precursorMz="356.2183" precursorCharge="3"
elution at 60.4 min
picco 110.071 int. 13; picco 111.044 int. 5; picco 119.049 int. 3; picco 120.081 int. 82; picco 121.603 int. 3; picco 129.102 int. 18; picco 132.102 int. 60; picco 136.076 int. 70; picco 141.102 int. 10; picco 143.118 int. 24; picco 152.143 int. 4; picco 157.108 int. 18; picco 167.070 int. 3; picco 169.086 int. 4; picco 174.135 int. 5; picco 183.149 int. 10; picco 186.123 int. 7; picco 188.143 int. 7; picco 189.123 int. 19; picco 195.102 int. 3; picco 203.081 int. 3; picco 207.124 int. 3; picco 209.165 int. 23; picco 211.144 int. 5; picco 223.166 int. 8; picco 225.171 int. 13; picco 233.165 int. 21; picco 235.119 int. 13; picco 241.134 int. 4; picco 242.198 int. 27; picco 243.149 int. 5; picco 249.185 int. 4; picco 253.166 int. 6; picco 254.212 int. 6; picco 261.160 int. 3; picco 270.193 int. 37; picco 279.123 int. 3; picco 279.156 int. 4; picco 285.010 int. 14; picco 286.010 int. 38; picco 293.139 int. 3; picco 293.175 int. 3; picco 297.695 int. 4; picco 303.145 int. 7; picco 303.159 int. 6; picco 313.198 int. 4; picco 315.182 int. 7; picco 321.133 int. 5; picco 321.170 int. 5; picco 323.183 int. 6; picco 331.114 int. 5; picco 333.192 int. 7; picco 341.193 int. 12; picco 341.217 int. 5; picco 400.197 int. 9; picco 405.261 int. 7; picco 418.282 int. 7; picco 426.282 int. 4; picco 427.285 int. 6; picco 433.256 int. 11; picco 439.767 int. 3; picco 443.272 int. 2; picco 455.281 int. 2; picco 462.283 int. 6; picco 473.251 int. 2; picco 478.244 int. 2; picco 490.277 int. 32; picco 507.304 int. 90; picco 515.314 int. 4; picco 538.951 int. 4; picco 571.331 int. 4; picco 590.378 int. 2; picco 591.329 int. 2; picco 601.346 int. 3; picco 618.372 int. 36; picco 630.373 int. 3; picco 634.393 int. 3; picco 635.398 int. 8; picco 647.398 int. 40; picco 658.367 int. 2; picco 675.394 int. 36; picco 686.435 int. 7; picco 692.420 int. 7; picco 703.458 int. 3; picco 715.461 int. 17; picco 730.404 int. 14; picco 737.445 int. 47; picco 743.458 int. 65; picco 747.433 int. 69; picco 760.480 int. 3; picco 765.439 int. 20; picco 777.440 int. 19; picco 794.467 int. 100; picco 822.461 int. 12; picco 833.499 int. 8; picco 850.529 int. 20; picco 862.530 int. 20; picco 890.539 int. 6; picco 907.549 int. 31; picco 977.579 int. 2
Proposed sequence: RIYGKFLGL
Assignment confidence: 99%
Alternatives: none in contention
PTMs: none
Calculated mass: 1065.6335 Da
Explained intensity: 37%
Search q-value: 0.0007
Order not shown by the fragments: R1-I2
Ion assignments: 132.102 -> y1 +L; 189.123 -> y2 +G; 634.393 -> y6; 270.193 -> b2 +RI; 433.256 -> b3 +Y; 490.277 -> b4 +G; 618.372 -> b5 +K; 765.439 -> b6 +F; 439.767 -> b7 2+ +L; 253.166 -> b2-NH3; 473.251 -> b4-NH3; 601.346 -> b5-NH3; 747.433 -> b6-H2O; 242.198 -> a2; 405.261 -> a3; 462.283 -> a4; 590.378 -> a5; 737.445 -> a6; 333.192 -> internal-GKF; 120.081 -> Imm-F; 136.076 -> Imm-Y

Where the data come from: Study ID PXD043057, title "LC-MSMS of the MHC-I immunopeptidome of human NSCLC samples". Sample source (organism): Homo sapiens. Conditions of this sample: material: lung tumor tissue; clinical group: non-small cell lung carcinoma; extract: MHC class I immunoprecipitation (W6/32), eluted peptides. Prep note: protease digestion skipped. Data were collected on orbitrap.